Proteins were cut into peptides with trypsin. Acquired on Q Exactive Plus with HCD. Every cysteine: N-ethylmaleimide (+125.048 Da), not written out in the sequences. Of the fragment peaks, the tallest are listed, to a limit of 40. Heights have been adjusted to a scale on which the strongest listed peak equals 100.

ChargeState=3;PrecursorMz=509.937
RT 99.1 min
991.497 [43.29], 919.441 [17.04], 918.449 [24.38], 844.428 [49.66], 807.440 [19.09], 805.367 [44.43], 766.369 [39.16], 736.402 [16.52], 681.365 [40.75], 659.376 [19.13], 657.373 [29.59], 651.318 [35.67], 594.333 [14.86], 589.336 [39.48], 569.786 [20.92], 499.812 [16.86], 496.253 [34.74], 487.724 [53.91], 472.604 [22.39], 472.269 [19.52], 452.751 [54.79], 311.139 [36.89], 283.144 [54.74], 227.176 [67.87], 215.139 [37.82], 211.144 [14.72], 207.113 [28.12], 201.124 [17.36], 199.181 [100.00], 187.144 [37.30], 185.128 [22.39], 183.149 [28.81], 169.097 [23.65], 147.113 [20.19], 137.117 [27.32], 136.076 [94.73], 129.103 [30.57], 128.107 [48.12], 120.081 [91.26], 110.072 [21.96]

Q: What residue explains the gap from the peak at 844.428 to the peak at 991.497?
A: Observed 147.069, residue mass 147.068, matched to phenylalanine (F).

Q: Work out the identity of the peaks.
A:
m/z 120.08: imm F
m/z 136.08: imm Y
m/z 185.13: y1
m/z 199.18: a2
m/z 227.18: b2
m/z 283.14: internal-YF-CO
m/z 311.14: internal-YF
m/z 496.25: y8(2+)
m/z 569.79: y9(2+)
m/z 594.33: y5
m/z 651.32: y10(2+)
m/z 681.37: y6
m/z 844.43: y7
m/z 991.50: y8

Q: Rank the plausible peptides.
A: LLYFFYSSGEK[Label:13C(6)15N(2)]R[Label:13C(6)15N(4)] 99%

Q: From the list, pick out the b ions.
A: b2.

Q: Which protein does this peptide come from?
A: Protein kinase shaggy (sgg, P18431), residues 110 to 121; it is shared, with other genes numbering 2.

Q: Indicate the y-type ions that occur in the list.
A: y1, y5, y6, y7, y8, y9 and y10.

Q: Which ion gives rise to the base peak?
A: m/z 199.181 = a2; the first 2 residues (LL), charge 1+, minus CO.